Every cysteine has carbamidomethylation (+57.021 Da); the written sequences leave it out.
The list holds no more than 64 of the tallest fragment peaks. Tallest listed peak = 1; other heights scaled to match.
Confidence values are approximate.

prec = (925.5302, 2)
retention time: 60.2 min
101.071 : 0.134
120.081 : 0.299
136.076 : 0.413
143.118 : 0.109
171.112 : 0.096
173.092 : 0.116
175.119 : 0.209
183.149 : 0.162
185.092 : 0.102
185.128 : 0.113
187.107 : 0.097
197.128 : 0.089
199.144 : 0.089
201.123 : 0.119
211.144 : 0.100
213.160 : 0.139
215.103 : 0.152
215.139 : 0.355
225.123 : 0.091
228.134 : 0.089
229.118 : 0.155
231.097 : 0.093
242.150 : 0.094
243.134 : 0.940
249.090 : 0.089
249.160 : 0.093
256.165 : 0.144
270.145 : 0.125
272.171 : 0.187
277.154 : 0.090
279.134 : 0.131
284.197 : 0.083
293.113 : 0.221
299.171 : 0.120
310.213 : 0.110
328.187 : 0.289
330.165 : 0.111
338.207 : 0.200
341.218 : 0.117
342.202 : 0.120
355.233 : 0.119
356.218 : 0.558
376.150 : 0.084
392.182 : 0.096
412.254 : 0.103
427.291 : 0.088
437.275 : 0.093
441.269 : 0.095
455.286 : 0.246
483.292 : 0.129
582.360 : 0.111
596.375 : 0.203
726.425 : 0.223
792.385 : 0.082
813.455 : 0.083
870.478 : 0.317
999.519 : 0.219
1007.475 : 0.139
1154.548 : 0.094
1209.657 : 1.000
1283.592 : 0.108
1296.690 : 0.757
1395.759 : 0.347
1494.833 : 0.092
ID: ELIVVSPIEGSPAAAAGIR (prob. 0.90)
Mods: none
Calculated mass: 1849.0309 Da
Precursor error: +8.1 ppm
Share of listed intensity explained: 57%
Protein's organism: Synechococcus elongatus
Observed mass: 1849.046 Da
Interpreted peaks: 143.118 int GI-CO; 171.112 int GI; 175.119 y1; 183.149 int PI-CO; 185.092 int SP; 187.107 int VS; 199.144 int VV; 211.144 int PI; 213.160 int IV; 215.139 a2; 225.123 b2-H2O; 242.150 int AGI; 243.134 b2; 338.207 b3-H2O; 356.218 b3; 427.291 a4; 437.275 b4-H2O; 455.286 b4; 726.425 y8; 813.455 y9; 870.478 y10; 999.519 y11; 1209.657 y13; 1296.690 y14; 1395.759 y15; 1494.833 y16

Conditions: Organism of origin: Synechococcus elongatus PCC 7942 = FACHB-805. Protease: trypsin. The data come from Q Exactive.